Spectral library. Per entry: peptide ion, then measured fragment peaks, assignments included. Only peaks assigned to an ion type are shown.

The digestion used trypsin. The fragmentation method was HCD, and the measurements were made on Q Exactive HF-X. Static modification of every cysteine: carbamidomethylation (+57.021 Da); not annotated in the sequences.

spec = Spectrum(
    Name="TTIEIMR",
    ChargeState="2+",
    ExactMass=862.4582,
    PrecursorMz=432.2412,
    peak_list=[(104.055, 15, "imm M"), (158.094, 5, "y1-17"), (175.110, 40, "a2"), (175.122, 32, "y1"), (185.094, 17, "b2-18"), (203.105, 34, "b2"), (289.136, 9, "y2-17"), (298.180, 7, "b3-18"), (306.163, 9, "y2"), (331.193, 3, "y5(2+)"), (419.249, 38, "y3"), (530.282, 7, "y4-18"), (548.293, 88, "y4"), (661.379, 100, "y5"), (762.427, 14, "y6")]
)
Probability correct: 85%
Alternatives: TTLEIMR (15%)

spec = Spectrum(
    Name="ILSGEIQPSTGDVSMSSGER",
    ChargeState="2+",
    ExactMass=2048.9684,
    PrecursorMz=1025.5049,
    peak_list=[(145.063, 1, "int. SG"), (175.121, 2, "y1"), (187.074, 1, "int. GE"), (199.183, 6, "a2"), (201.126, 1, "int. LS"), (227.179, 7, "b2"), (242.153, 6, "int. IQ"), (243.136, 2, "int. EI"), (274.107, 15, "int. SGE"), (300.159, 4, "int. GEI"), (314.212, 3, "b3"), (361.188, 2, "y3"), (387.193, 23, "int. LSGE"), (428.219, 2, "int. GEIQ"), (448.221, 3, "y4"), (472.283, 8, "a5"), (482.268, 7, "b5-18"), (500.278, 27, "b5"), (535.254, 5, "y5"), (585.369, 6, "a6"), (595.354, 4, "b6-18"), (613.364, 11, "b6"), (655.296, 6, "y13(2+)"), (666.296, 2, "y6"), (710.321, 6, "y14-18(2+)"), (713.429, 3, "a7"), (719.326, 2, "y14(2+)"), (723.414, 4, "b7-18"), (741.424, 15, "b7"), (753.329, 9, "y7"), (852.399, 7, "y8"), (967.430, 2, "y9"), (1016.496, 1, "parent-18(2+)"), (1125.501, 5, "y11"), (1212.532, 6, "y12"), (1291.580, 3, "y13-18"), (1309.586, 100, "y13"), (1419.639, 3, "y14-18"), (1420.622, 10, "y14-17"), (1437.646, 16, "y14"), (1550.735, 7, "y15"), (1823.837, 1, "y18")]
)
Probability correct: 99%

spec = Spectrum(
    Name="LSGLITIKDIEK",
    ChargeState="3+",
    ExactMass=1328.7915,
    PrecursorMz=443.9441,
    peak_list=[(102.057, 5, "imm E"), (117.068, 3, "int. SG-28"), (129.104, 38, "y1-18"), (130.088, 30, "y1-17"), (143.120, 22, "int. GL-28"), (145.063, 4, "int. SG"), (147.115, 47, "y1"), (171.115, 13, "int. GL"), (173.131, 55, "a2"), (187.146, 12, "int. IT-28"), (197.131, 4, "int. IT-18"), (199.183, 19, "int. LI-28"), (201.126, 33, "b2"), (215.143, 13, "int. IT"), (227.179, 7, "int. LI"), (229.121, 5, "int. DI"), (230.152, 5, "a3"), (240.138, 12, "b3-18"), (242.188, 3, "int. IK"), (243.137, 3, "int. IE"), (244.133, 4, "int. KD"), (258.148, 88, "b3"), (276.158, 11, "y2"), (284.202, 7, "int. GLI"), (343.238, 13, "a4"), (353.219, 2, "b4-18"), (357.217, 5, "int. IKD"), (371.232, 12, "b4"), (389.243, 19, "y3"), (423.756, 20, "y7(2+)"), (458.265, 13, "int. TIKD"), (471.291, 5, "b9(2+)"), (480.298, 39, "y8(2+)"), (486.262, 9, "y4-18"), (504.273, 22, "y4"), (519.323, 3, "b10-17(2+)"), (536.842, 12, "y9(2+)"), (556.348, 4, "y10-18(2+)"), (565.353, 39, "y10(2+)"), (585.367, 3, "b6"), (599.864, 9, "y11-18(2+)"), (608.869, 74, "y11(2+)"), (614.362, 8, "y5-18"), (632.370, 34, "y5"), (727.443, 3, "y6-18"), (745.455, 32, "y6"), (828.491, 17, "y7-18"), (846.504, 100, "y7"), (941.573, 8, "b9"), (959.588, 29, "y8")]
)
Probability correct: 99%

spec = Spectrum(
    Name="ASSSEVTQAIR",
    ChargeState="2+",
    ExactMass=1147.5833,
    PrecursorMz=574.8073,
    peak_list=[(102.057, 13, "imm E"), (131.083, 20, "a2"), (141.068, 4, "b2-18"), (147.079, 6, "int. SS-28"), (157.063, 9, "int. SS-18"), (159.079, 22, "b2"), (175.074, 11, "int. SS"), (175.121, 24, "y1"), (201.125, 3, "int. VT"), (228.101, 24, "b3-18"), (286.107, 20, "int. SSE-18"), (288.206, 11, "y2"), (294.681, 3, "y5(2+)"), (298.144, 3, "int. SEV-18"), (304.119, 9, "int. SSE"), (315.134, 10, "b4-18"), (316.153, 3, "int. SEV"), (344.215, 2, "y6(2+)"), (359.245, 18, "y3"), (403.185, 3, "int. SSEV"), (443.244, 4, "y8-18(2+)"), (452.254, 4, "y8(2+)"), (462.188, 4, "b5"), (486.766, 9, "y9-18(2+)"), (487.309, 19, "y4"), (543.249, 2, "b6-18"), (561.257, 3, "b6"), (571.329, 2, "y5-17"), (588.354, 100, "y5"), (687.423, 81, "y6"), (798.453, 4, "y7-18"), (816.468, 44, "y7"), (885.486, 4, "y8-18"), (903.501, 42, "y8"), (972.524, 3, "y9-18"), (990.535, 37, "y9"), (1077.562, 3, "y10")]
)
Probability correct: 99%